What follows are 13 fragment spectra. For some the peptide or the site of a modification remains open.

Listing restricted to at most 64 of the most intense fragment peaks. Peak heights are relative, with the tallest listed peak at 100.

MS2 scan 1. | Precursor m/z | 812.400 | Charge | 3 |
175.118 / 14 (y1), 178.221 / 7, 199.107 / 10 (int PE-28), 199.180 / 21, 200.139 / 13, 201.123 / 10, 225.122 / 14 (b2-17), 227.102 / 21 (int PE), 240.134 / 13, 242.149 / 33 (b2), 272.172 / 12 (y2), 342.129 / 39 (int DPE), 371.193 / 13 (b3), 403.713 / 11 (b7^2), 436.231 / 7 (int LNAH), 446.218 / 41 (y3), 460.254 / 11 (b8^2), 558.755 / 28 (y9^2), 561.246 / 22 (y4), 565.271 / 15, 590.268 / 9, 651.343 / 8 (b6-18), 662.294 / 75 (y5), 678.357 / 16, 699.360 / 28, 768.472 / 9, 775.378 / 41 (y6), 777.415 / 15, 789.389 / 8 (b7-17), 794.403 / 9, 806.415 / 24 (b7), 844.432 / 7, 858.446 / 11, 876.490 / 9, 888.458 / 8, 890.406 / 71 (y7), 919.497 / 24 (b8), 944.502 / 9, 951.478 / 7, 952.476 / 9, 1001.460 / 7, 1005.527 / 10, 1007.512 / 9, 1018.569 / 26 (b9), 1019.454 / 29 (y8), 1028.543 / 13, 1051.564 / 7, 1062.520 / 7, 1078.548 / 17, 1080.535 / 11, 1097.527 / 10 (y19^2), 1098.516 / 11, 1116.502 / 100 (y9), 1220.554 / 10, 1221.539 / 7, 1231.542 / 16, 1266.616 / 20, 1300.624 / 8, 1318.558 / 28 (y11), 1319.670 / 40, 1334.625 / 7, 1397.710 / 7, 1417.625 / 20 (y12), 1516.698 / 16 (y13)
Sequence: LQELNAHIVVSDPEDITDC(pam)PR
Estimated probability: 0.90
Bond coverage: 15 of 20

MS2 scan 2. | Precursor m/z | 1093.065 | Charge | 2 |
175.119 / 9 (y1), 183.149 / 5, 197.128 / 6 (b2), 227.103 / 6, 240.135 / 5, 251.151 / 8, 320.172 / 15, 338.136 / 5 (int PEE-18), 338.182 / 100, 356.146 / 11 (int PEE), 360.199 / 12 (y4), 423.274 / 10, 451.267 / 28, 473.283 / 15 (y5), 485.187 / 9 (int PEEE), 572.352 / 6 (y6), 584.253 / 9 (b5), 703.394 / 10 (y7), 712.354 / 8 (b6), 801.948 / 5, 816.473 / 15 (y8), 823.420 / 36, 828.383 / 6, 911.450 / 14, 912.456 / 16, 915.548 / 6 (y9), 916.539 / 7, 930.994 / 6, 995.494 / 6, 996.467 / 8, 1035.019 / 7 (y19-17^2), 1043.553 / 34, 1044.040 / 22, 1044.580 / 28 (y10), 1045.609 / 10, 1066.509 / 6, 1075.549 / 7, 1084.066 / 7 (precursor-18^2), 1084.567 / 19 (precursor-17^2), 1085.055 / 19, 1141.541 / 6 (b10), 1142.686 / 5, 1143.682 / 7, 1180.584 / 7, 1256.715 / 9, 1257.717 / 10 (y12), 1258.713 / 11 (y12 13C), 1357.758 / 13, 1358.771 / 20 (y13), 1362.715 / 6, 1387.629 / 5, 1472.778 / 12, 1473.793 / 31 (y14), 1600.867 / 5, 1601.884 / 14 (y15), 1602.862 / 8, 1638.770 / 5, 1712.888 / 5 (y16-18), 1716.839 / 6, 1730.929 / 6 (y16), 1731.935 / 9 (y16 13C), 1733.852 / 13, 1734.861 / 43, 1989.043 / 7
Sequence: VPEEEKDTNVQ(deam)VLMVLGAGR
Estimated probability: 0.85
Competing matches: VPEEEKDTNVQVLMVLGAGR as its M+1 isotope 0.10
Bond coverage: 14 of 19

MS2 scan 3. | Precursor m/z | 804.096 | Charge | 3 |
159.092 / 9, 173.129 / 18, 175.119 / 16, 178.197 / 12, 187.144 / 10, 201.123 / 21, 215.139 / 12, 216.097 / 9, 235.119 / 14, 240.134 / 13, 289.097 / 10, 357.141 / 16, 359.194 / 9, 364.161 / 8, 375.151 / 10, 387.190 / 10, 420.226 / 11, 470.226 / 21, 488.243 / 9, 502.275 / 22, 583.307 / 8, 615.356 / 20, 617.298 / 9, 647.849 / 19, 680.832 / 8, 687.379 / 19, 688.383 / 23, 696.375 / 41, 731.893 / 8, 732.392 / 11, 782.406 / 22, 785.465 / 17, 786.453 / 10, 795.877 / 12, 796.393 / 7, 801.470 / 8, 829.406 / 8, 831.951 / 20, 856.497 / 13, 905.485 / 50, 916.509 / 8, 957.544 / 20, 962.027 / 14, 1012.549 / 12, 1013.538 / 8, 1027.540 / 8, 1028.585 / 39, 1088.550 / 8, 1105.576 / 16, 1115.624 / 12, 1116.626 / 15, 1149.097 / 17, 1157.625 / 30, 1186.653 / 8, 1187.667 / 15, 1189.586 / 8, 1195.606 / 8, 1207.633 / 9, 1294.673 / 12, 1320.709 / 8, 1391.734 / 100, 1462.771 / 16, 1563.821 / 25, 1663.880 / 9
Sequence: no confident match

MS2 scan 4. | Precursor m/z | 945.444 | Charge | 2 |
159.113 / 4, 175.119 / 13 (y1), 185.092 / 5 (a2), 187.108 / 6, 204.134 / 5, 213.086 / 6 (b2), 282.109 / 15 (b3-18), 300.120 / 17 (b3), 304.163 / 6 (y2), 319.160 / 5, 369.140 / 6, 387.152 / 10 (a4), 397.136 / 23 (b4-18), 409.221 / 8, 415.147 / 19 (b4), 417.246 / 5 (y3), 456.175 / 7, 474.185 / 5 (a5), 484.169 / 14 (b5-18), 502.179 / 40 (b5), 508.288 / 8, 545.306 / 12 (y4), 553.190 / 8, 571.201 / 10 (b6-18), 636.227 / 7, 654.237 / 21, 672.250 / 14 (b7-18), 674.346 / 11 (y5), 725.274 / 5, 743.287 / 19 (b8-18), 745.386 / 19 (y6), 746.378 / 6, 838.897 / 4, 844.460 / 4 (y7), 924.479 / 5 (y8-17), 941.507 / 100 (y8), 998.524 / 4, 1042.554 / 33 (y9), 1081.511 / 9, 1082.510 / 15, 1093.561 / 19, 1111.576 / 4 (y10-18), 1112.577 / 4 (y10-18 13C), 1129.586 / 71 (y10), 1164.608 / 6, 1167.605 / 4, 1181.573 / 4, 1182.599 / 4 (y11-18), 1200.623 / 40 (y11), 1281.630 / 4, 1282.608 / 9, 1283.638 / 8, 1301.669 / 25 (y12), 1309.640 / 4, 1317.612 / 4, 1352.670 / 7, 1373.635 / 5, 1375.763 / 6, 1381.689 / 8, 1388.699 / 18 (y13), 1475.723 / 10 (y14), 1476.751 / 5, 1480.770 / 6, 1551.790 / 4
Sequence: (fo)-SPSDSSTASTPVAEQIER
Estimated probability: 0.85
Bond coverage: 16 of 17

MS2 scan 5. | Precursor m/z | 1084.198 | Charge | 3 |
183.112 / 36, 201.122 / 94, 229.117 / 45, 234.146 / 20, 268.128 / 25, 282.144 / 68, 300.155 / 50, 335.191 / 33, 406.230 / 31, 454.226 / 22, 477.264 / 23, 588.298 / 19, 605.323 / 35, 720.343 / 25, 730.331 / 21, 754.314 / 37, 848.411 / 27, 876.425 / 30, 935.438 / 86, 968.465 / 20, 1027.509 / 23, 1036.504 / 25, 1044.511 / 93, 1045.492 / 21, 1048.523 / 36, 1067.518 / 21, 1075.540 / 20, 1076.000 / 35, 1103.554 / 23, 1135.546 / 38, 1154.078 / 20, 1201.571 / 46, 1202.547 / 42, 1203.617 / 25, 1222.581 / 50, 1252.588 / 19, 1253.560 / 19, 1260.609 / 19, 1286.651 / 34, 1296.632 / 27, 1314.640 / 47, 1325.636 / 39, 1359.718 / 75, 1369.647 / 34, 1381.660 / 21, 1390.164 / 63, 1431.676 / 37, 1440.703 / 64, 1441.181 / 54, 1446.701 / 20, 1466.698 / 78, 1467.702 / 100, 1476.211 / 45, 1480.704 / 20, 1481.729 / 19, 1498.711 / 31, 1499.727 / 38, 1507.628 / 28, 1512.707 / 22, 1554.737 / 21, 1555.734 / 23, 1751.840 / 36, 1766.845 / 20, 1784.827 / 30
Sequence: no confident match

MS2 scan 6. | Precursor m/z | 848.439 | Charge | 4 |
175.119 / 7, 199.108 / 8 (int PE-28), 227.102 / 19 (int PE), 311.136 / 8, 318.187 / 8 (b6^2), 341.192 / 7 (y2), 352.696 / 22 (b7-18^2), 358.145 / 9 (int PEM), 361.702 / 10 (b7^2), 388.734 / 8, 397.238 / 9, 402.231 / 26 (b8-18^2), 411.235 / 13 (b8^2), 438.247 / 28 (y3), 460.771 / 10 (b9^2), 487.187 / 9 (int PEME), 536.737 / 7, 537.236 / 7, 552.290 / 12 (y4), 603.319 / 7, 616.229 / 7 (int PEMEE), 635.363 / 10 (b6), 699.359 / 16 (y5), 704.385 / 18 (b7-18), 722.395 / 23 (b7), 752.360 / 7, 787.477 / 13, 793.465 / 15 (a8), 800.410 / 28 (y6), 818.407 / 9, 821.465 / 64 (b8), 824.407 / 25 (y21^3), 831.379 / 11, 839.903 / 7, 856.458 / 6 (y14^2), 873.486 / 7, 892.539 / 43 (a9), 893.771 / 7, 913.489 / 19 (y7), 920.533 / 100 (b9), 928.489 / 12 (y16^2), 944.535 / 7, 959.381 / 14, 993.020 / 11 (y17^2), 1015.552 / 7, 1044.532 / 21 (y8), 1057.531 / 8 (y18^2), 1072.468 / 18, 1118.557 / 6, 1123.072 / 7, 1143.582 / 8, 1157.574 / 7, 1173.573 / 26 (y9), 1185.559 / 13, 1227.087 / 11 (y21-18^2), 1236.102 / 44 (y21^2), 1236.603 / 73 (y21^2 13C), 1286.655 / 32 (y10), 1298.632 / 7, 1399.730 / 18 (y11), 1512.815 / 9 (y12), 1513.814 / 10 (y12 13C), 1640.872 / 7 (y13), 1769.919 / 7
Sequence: GPRPVQSVVPEMEESGAQLLLEMLTFNPH(cam)K
Estimated probability: 0.75

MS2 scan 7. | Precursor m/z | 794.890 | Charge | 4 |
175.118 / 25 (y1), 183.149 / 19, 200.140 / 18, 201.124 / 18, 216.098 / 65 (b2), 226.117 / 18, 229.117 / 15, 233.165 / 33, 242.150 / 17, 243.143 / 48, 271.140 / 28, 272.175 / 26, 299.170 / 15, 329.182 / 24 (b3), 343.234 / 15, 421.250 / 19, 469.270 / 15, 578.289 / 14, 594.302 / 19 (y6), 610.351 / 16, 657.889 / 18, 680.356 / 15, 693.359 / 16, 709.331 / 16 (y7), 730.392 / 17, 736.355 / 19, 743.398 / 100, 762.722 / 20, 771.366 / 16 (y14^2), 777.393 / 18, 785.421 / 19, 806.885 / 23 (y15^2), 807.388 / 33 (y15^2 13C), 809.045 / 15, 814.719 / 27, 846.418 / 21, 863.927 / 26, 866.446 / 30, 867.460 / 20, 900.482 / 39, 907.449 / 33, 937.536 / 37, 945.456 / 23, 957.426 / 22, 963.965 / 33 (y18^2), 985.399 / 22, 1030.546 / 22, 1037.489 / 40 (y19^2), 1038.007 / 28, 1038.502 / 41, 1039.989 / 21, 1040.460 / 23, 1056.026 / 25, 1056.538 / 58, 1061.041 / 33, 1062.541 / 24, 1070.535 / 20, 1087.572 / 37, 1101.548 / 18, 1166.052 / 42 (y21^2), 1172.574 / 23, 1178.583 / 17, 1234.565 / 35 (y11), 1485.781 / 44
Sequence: TNLEFLQEQFNSIAAHVLHC(pam)TDSGFGAR
Estimated probability: 0.35

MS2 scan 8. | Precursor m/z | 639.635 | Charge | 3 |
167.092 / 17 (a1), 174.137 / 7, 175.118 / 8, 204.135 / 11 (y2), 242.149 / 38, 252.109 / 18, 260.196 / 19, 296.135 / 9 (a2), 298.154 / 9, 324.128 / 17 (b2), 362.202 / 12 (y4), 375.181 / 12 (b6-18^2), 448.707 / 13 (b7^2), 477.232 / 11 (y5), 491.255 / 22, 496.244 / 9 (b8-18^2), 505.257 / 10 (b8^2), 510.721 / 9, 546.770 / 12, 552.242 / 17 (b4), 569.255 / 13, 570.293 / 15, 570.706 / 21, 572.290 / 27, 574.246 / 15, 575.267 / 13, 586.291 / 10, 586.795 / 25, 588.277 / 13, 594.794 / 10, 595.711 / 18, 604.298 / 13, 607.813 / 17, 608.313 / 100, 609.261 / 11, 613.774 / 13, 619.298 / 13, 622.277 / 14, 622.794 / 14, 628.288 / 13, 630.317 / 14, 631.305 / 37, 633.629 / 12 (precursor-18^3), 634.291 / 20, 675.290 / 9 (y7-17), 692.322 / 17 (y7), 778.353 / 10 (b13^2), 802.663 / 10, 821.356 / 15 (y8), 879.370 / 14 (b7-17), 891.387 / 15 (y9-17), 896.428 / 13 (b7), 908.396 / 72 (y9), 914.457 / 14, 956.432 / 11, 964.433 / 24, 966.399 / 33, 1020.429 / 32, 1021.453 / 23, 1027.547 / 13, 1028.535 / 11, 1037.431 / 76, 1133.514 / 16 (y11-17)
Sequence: H(cam)EVEKSEISENTDASGK
Estimated probability: 0.40
Competing matches: HE(cam)VEKSEISENTDASGK 0.25; (cam)-HEVEKSEISENTDASGK 0.10

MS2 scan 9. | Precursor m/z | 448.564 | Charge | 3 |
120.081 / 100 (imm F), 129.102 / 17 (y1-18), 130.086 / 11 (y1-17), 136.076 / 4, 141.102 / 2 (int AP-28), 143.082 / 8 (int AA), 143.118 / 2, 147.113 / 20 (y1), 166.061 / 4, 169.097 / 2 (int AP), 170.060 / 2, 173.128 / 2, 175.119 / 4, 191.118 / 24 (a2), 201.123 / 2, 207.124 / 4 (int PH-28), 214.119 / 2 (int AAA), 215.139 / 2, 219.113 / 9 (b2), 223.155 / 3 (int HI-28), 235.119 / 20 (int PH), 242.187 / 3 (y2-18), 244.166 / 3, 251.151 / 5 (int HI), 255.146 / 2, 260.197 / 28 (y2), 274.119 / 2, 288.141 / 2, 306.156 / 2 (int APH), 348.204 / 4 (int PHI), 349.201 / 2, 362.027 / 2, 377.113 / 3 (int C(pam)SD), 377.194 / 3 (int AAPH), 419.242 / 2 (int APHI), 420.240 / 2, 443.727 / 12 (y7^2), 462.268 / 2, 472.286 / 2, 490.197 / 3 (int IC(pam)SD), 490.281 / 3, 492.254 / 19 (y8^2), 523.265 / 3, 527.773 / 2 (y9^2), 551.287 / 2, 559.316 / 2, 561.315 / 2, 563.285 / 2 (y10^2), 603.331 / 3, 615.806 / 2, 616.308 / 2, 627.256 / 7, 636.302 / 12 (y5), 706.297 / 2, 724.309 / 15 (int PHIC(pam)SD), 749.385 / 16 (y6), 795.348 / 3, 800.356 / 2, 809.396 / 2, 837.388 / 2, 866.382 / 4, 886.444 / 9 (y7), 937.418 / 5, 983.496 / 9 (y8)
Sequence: FAAAPHIC(pam)SDLK
Estimated probability: 0.70

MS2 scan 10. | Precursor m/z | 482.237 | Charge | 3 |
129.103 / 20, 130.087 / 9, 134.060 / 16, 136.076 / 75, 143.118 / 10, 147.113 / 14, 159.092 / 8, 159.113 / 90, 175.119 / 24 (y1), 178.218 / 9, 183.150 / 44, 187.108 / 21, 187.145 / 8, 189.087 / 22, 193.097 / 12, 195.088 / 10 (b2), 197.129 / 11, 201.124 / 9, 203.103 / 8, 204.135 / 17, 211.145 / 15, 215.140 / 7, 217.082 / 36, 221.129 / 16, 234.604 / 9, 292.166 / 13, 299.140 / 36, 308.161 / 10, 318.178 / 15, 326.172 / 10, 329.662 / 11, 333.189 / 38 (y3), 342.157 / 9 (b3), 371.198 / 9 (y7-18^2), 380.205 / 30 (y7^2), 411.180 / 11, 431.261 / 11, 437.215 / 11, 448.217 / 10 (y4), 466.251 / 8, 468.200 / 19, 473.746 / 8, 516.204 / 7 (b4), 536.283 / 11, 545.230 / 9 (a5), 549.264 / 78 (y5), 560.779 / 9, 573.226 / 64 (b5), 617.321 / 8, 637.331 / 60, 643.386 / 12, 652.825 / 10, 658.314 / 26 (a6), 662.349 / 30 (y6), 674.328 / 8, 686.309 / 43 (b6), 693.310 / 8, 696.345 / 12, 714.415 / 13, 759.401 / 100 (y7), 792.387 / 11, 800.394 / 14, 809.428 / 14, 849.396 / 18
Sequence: HGFC(pam)GIPITDTGR
Estimated probability: 0.90
Bond coverage: 10 of 12

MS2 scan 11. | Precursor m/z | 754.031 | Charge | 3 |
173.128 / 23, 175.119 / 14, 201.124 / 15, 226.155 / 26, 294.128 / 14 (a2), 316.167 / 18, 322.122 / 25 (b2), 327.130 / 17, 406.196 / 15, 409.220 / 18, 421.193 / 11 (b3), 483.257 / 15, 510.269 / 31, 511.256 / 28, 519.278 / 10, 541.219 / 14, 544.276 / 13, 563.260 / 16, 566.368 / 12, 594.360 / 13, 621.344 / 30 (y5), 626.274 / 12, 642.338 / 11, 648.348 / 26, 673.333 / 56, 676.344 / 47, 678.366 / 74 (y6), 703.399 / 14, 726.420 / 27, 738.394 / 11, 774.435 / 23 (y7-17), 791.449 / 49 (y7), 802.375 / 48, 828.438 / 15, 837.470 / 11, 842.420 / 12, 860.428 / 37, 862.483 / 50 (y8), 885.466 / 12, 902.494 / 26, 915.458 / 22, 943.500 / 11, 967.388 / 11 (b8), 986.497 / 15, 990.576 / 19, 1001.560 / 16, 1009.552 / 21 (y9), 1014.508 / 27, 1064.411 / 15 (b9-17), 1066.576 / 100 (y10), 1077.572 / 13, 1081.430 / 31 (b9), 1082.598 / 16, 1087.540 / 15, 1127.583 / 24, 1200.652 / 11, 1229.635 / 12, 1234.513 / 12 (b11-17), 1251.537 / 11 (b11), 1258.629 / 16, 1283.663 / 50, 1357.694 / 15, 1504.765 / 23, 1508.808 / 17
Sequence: FC(pam)VSDTENNLGFALGPMFVK
Estimated probability: 0.75

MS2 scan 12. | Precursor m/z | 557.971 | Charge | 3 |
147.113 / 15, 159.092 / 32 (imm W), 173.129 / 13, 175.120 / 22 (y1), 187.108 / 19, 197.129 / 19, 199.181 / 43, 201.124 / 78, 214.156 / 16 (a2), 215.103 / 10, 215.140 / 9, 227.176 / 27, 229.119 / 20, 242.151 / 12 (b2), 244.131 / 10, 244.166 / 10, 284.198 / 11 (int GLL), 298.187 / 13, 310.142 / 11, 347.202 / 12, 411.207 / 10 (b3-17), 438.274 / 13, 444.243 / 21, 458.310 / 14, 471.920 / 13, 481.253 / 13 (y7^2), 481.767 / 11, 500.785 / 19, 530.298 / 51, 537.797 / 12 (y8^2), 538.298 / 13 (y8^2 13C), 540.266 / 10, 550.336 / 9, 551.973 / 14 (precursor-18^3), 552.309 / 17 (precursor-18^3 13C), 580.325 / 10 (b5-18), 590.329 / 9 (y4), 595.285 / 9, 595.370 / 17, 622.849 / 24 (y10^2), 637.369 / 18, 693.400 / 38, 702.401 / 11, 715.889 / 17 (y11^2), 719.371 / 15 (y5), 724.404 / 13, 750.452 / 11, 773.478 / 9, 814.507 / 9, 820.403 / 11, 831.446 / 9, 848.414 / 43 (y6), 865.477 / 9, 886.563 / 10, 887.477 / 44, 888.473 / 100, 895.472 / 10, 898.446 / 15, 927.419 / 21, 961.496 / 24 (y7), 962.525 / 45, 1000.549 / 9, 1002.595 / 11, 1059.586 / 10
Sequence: QLWGLLIEETE(cam)KR
Estimated probability: 0.60
Competing matches: QLWGLLIEETEK(cam)R 0.10

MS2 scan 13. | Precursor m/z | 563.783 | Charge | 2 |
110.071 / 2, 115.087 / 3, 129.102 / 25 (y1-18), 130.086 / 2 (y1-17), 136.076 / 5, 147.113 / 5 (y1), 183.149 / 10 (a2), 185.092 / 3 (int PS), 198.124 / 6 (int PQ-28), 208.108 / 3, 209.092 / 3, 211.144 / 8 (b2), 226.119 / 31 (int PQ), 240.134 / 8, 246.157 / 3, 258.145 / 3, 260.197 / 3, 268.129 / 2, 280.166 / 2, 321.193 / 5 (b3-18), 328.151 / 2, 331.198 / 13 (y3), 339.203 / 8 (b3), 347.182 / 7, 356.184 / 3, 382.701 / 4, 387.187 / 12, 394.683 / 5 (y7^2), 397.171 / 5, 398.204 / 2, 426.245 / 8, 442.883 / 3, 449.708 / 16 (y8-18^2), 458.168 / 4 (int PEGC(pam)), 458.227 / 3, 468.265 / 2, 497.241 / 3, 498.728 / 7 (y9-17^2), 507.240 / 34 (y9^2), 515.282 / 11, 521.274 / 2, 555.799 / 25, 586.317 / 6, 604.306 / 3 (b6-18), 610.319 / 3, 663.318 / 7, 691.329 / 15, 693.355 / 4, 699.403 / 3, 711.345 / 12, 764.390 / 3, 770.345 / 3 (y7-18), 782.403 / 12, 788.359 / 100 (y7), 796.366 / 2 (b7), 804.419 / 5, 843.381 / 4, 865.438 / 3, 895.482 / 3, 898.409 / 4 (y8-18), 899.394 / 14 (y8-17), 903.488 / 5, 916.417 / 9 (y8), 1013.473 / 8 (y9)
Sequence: LPQPEGC(pam)PSK
Estimated probability: 0.65

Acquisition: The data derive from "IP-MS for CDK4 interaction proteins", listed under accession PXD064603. Organism of origin: Homo sapiens. Recorded for this sample: strain: HEK-293T; material: cells; genotype: Flag-CDK4 overexpression; treatment: anti-Flag immunoprecipitation; time: 48 h after transfection; extract: Flag M2-agarose pull-down, SDS-PAGE. Proteins were cut into peptides with trypsin. Which instrument and fragmentation? Orbitrap Fusion Lumos and HCD.